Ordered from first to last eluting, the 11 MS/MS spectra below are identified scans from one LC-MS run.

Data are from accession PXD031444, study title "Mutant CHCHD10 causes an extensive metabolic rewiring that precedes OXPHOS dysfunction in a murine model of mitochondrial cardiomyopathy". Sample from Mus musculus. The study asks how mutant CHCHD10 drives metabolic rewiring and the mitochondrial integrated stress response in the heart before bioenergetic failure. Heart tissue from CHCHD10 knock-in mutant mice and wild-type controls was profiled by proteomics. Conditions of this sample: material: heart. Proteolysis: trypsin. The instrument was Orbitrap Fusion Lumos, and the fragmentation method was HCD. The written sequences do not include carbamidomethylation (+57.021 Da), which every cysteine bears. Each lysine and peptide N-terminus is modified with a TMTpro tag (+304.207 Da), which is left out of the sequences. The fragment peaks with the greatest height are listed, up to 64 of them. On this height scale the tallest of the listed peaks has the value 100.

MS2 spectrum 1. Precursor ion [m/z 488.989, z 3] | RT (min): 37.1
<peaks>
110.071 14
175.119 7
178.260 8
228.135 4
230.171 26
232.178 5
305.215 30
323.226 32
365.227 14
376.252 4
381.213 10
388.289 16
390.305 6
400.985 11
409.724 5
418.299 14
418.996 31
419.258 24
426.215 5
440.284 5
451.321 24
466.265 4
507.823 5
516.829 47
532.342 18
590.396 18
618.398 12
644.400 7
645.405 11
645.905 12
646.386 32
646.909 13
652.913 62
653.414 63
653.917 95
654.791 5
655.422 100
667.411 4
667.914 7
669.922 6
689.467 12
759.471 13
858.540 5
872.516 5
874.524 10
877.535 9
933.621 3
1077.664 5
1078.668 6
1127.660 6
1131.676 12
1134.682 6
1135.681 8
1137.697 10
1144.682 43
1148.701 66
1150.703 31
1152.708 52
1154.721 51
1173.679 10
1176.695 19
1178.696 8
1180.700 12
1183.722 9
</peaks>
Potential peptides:
- NINIVRK - fairly high
Ions assigned: {"whole tag": 305.215, "b1": 419.258, "y1": 451.321, "b6^2": 507.823, "b2": 532.342, "y2-NH3": 590.396, "b3": 646.386, "y3-NH3": 689.467, "b4": 759.471, "b5": 858.540, "y5": 933.621}

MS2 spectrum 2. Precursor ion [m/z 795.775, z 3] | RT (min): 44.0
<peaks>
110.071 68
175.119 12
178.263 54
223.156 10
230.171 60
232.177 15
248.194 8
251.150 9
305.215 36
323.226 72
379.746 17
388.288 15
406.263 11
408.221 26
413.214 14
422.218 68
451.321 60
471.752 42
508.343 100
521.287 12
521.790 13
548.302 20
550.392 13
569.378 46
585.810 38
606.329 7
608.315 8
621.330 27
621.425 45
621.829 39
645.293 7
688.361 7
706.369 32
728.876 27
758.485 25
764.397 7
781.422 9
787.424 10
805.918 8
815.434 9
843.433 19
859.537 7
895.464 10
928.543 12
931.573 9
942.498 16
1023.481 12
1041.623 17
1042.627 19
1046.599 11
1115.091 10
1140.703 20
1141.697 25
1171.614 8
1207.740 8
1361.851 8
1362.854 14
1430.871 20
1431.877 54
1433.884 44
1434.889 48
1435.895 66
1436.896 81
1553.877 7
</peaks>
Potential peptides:
- QDGTHVVEAVDATHIGK - high
Ions assigned: {"imm(H)": 110.071, "whole tag": 305.215, "y4^2": 379.746, "b5-H2O^2": 413.214, "b5^2": 422.218, "y1": 451.321, "b6^2": 471.752, "y2": 508.343, "b7^2": 521.287, "b7^2 isotope": 521.790, "b2": 548.302, "b8^2": 585.810, "b9^2": 621.330, "y3": 621.425, "b9^2 isotope": 621.829, "b4-H2O": 688.361, "b4": 706.369, "y4": 758.485, "a5": 815.434, "b5": 843.433, "y5": 859.537, "b6": 942.498}

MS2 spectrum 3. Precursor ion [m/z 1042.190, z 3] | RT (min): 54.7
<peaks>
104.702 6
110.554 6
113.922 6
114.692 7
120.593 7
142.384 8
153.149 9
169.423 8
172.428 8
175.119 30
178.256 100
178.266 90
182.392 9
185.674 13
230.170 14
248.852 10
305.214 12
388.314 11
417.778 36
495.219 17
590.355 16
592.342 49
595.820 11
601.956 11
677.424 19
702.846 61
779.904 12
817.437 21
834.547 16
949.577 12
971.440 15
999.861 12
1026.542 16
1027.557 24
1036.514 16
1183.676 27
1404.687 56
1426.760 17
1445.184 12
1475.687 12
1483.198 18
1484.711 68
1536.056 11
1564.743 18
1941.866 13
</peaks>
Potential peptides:
- ERWEQGQADYMGADSFDNIKR - fairly high
Ions assigned: {"y1": 175.119, "whole tag": 305.214, "y4^2": 417.778, "b2": 590.355, "y7^2": 592.342, "b9^2": 702.846, "y4": 834.547, "y5": 949.577, "b14^2": 971.440, "prec-NH3^3": 1036.514, "y7": 1183.676, "b9": 1404.687, "y10": 1426.760, "b14": 1941.866}

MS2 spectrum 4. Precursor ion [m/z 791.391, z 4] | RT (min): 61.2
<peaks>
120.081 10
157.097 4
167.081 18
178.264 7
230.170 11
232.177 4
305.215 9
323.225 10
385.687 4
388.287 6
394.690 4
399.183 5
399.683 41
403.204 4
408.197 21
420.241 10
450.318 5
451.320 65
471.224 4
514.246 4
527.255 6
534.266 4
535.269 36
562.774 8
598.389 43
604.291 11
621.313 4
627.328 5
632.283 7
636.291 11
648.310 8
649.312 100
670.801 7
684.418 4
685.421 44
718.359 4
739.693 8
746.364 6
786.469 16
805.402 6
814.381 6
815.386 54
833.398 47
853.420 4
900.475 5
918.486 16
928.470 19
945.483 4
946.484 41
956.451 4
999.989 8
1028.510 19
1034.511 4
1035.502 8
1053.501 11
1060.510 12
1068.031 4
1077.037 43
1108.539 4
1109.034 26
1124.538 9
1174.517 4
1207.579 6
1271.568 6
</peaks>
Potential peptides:
- DDNPSLPPFERPEAEAM(+15.99)CTSFK - high
Ions assigned: {"imm(F)": 120.081, "whole tag": 305.215, "b1": 420.241, "y1": 451.320, "int. PPFE": 471.224, "b2": 535.269, "y2": 598.389, "a3": 621.313, "int. PPFER": 627.328, "b3-NH3": 632.283, "b3": 649.312, "y3": 685.421, "y16^3": 739.693, "b4": 746.364, "y4": 786.469, "a5": 805.402, "b5-H2O": 815.386, "b5": 833.398, "a6": 918.486, "b6-H2O": 928.470, "b6": 946.484, "b15^2": 999.989, "y15-CH4SO^2": 1028.510, "b16^2": 1035.502, "y15^2": 1060.510, "b17^2": 1109.034}

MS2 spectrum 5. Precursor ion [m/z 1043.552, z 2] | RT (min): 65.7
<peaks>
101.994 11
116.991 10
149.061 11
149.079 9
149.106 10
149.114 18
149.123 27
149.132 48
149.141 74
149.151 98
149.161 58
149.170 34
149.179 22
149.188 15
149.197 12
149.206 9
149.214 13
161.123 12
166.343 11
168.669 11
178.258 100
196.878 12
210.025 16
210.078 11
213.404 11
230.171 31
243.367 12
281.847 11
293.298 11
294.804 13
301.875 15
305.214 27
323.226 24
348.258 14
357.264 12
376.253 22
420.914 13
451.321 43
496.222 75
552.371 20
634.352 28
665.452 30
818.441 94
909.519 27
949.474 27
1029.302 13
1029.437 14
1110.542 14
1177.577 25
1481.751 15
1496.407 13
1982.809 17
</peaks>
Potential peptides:
- ANGSWELDEDLTK - high
Ions assigned: {"whole tag": 305.214, "a1": 348.258, "b1": 376.253, "y1": 451.321, "y2": 552.371, "b4": 634.352, "y3": 665.452, "y5": 909.519, "b6": 949.474, "b8": 1177.577}

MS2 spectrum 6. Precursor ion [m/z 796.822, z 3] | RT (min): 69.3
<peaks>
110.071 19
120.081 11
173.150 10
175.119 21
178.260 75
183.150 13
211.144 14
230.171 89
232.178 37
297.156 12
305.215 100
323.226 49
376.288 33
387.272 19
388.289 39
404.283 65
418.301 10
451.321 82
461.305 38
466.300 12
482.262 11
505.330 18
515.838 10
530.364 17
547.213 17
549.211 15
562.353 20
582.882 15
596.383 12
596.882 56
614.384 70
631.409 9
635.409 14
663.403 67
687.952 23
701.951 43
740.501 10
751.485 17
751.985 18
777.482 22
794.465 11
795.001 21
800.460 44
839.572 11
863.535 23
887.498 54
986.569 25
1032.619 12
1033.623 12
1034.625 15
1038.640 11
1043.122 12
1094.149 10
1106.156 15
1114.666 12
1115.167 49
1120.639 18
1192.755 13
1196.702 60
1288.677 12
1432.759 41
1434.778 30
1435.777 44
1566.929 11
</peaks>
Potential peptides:
- VTGTPKPIVSWYK - high
Ions assigned: {"whole tag": 305.215, "a1": 376.288, "b1": 404.283, "y1": 451.321, "b2": 505.330, "b3": 562.353, "b6^2": 596.882, "y2": 614.384, "int. TPK": 631.409, "a4": 635.409, "b4": 663.403, "b8^2": 701.951, "int. PKPI": 740.501, "b9^2": 751.485, "b9^2 isotope": 751.985, "b10^2": 795.001, "y3": 800.460, "int. PKPIV": 839.572, "y9^2": 863.535, "y4": 887.498, "y5": 986.569, "b6": 1192.755, "y7": 1196.702}

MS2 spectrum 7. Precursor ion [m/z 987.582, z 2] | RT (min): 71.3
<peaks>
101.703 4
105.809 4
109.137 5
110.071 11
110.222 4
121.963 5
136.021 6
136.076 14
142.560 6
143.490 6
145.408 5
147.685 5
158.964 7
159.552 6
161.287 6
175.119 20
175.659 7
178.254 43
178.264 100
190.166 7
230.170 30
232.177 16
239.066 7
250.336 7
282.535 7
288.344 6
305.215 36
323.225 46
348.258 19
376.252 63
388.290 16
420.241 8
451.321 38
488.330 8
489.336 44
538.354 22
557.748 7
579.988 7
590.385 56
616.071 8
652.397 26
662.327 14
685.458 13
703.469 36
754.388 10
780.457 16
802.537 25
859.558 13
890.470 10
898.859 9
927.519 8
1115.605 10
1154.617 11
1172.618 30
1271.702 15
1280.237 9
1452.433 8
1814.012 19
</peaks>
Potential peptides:
- AITLVGSTFQNSK - high
Ions assigned: {"whole tag": 305.215, "a1": 348.258, "b1": 376.252, "y1": 451.321, "b2": 489.336, "y2": 538.354, "b3": 590.385, "y3": 652.397, "b4-H2O": 685.458, "b4": 703.469, "y4": 780.457, "b5": 802.537, "b6": 859.558, "y5": 927.519, "y7": 1115.605, "y8-H2O": 1154.617, "y8": 1172.618, "y9": 1271.702}

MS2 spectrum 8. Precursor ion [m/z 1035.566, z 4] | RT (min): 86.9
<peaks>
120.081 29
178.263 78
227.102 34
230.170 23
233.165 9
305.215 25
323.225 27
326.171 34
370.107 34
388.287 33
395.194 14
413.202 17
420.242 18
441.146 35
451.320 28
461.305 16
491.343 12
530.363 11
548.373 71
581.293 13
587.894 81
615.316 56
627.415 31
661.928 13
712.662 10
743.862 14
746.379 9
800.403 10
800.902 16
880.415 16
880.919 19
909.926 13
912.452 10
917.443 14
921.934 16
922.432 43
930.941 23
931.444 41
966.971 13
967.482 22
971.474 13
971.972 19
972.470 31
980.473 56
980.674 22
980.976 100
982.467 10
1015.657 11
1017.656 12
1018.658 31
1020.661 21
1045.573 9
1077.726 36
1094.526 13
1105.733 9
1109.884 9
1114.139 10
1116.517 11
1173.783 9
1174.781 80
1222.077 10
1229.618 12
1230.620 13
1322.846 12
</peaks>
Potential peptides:
- DCGCKPCICTVPEVSSVFIFPPKPK - high
Ions assigned: {"imm(F)": 120.081, "int. PE": 227.102, "whole tag": 305.215, "int. VPE": 326.171, "int. PEVS": 413.202, "b1": 420.242, "y1": 451.320, "y2-H2O": 530.363, "y2": 548.373, "y5^2": 587.894, "b5^2": 615.316, "int. PPK": 627.415, "b7^2": 743.862, "b8^2": 800.403, "b8^2 isotope": 800.902, "b9^2": 880.415, "b9^2 isotope": 880.919, "b10-H2O^2": 921.934, "b10-NH3^2": 922.432, "b10^2": 930.941, "b10^2 isotope": 931.444, "b11-H2O^2": 971.474, "b11-H2O^2 isotope": 971.972, "b11-H2O^2 2nd isotope": 972.470, "b11^2": 980.473, "y3": 980.674, "b11^2 isotope": 980.976, "y4": 1077.726, "y5": 1174.781, "b5": 1229.618, "b5 isotope": 1230.620}

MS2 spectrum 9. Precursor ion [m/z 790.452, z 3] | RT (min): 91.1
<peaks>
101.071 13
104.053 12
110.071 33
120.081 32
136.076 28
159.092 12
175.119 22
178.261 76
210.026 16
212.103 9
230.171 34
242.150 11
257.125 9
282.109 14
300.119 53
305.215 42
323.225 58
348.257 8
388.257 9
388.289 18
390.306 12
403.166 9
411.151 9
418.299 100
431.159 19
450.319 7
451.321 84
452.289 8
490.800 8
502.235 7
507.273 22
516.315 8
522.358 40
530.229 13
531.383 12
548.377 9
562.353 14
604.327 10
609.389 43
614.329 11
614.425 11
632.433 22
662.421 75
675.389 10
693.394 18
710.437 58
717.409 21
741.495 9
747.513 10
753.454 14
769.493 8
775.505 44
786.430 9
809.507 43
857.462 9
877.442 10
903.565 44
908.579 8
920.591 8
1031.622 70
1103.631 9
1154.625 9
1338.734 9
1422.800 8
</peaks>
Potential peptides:
- LPFLQQPSDMVVTSAK - high
Ions assigned: {"imm(Q)": 101.071, "imm(M)": 104.053, "imm(F)": 120.081, "int. LQ": 242.150, "int. QQ": 257.125, "int. PSD-H2O": 282.109, "int. PSD": 300.119, "whole tag": 305.215, "a1": 390.306, "b1": 418.299, "int. PSDM": 431.159, "y1": 451.321, "y2": 522.358, "int. PSDMV": 530.229, "y3": 609.389, "int. PFLQQ": 614.329, "b3": 662.421, "y4": 710.437, "a4": 747.513, "b4": 775.505, "y5": 809.507, "b5": 903.565, "y6": 908.579, "b6": 1031.622, "y10": 1338.734}

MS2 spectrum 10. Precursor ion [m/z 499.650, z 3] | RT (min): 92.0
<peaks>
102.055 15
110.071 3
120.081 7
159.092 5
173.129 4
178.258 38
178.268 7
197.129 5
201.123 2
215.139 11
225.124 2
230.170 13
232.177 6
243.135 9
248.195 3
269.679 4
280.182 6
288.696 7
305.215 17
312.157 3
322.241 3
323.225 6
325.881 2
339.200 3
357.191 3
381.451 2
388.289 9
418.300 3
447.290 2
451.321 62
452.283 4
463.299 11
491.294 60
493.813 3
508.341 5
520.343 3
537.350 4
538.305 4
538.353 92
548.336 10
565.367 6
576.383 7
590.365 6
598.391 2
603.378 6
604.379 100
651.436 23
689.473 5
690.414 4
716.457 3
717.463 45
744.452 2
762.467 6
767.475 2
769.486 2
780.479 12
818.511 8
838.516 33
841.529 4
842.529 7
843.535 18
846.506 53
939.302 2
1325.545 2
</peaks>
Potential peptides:
- WLLELSK - high
Ions assigned: {"imm(E)": 102.055, "imm(W)": 159.092, "int. LS-CO": 173.129, "int. LS": 201.123, "int. LE-CO": 215.139, "int. LE-H2O": 225.124, "int. LE": 243.135, "y2^2": 269.679, "whole tag": 305.215, "y5^2": 447.290, "y1": 451.321, "a1": 463.299, "b1": 491.294, "y2-H2O": 520.343, "y2": 538.353, "a2": 576.383, "b2": 604.379, "y3": 651.436, "a3": 689.473, "b3": 717.463, "y4-H2O": 762.467, "y4": 780.479, "a4": 818.511, "b4": 846.506}

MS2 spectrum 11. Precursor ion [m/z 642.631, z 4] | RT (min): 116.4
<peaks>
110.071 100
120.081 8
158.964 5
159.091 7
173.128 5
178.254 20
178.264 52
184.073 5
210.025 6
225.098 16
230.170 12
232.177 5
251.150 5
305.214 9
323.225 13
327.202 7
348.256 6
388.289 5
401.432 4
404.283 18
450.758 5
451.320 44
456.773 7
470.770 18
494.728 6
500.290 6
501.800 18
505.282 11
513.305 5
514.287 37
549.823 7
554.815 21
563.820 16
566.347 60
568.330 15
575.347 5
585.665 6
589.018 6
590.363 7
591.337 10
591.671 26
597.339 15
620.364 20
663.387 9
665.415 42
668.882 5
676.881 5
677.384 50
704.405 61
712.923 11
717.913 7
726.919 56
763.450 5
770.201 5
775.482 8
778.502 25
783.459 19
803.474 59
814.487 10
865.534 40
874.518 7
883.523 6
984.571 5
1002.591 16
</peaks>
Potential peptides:
- VWNVHSVLNVLHSLVDK - high
Ions assigned: {"imm(H)": 110.071, "imm(W)": 159.091, "int. HS": 225.098, "int. LH": 251.150, "whole tag": 305.214, "int. VLN": 327.202, "b1": 404.283, "y1": 451.320, "b5^2": 470.770, "y6^2": 501.800, "b6-H2O^2": 505.282, "b6^2": 514.287, "y7-NH3^2": 549.823, "b7-H2O^2": 554.815, "b7^2": 563.820, "y2": 566.347, "b12^3": 568.330, "y13^3": 589.018, "b2": 590.363, "b13^3": 597.339, "b8^2": 620.364, "y3": 665.415, "b9^2": 677.384, "b3": 704.405, "y10-NH3^2": 712.923, "b10-H2O^2": 717.913, "b10^2": 726.919, "a4": 775.482, "y4": 778.502, "b11^2": 783.459, "b4": 803.474, "y12^2": 814.487, "y5": 865.534, "y6-H2O": 984.571, "y6": 1002.591}